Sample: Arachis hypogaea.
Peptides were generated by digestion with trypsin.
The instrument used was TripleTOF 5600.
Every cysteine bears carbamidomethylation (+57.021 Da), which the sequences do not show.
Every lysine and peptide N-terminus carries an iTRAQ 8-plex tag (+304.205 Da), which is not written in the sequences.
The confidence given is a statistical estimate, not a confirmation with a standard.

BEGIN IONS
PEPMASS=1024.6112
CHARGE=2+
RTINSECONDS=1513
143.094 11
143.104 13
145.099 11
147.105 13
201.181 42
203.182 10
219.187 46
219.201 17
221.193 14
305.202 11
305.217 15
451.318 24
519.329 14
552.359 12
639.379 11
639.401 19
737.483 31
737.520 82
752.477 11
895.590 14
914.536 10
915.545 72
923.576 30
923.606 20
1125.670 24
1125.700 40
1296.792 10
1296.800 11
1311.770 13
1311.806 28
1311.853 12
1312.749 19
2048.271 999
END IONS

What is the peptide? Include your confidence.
{"KWPLYLSTK": "confident"}

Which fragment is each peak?
451.318 [y1+], 552.359 [y2+], 639.401 [y3+], 752.477 [y4+], 915.545 [y5+], 1125.670 [y7+], 1311.770 [y8+], 737.520 [b1+], 923.606 [b2+], 1296.792 [b5+], 895.590 [a2+], 2048.271 [prec+]

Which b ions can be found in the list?
b1, b2 and b5.

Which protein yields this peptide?
Isocitrate dehydrogenase [NADP] (Ahy_A07g036106, A0A445CF97), residues 206 to 214 (shared; other genes: 2).

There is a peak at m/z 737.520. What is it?
That's b1+ at m/z 737.520, in other words the first residue (K), charge 1+.

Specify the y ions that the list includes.
y1, y2, y3, y4, y5, y7 and y8.